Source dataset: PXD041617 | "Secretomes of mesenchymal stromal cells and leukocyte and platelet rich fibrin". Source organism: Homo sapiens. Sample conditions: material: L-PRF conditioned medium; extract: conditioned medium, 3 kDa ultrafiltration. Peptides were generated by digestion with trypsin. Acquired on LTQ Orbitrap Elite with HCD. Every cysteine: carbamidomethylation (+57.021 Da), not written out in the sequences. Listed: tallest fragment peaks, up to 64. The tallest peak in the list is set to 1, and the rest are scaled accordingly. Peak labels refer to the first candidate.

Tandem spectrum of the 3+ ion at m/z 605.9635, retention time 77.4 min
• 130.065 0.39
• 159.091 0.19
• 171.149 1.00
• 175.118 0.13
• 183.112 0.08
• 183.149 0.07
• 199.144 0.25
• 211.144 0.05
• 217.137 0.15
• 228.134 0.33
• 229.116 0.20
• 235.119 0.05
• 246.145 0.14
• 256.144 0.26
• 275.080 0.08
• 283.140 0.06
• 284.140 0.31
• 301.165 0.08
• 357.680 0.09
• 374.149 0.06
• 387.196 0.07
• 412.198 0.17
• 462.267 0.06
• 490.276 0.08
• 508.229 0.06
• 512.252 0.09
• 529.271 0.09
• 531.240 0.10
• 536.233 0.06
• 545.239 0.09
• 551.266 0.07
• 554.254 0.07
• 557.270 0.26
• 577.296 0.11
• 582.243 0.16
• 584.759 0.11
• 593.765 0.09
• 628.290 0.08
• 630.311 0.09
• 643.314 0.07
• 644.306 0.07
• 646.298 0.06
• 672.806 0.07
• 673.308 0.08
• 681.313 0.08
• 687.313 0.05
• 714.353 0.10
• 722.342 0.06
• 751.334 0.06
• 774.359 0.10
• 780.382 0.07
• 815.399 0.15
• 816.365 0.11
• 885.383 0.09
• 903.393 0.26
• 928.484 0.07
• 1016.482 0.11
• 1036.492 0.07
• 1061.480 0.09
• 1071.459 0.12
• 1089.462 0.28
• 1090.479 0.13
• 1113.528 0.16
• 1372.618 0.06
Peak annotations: imm W 159.091, a2 171.149, b2 199.144, y2-H2O 228.134, y2-NH3 229.116, y2 246.145, int GGC 275.080, int VGGC 374.149, int PWQ 412.198, int PHSW 508.229, y4-NH3 512.252, b11++ 551.266, b12++ 644.306, b8 780.382, y8 1036.492
Suggested sequence: VVGGCVAHPHSWPWQV
Conf.: good
Modified residues: only the fixed ones; Chemical formula: C84H118N24O20S; Theoretical neutral mass: 1814.8675 Da; Intensity explained: 34%; Cleavages seen: 5 of 15; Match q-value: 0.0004; Source protein: Plasminogen (PLG, P00747); Species: Homo sapiens; Neutral mass: 1814.869 Da; Cleavage: one end was not made by the enzyme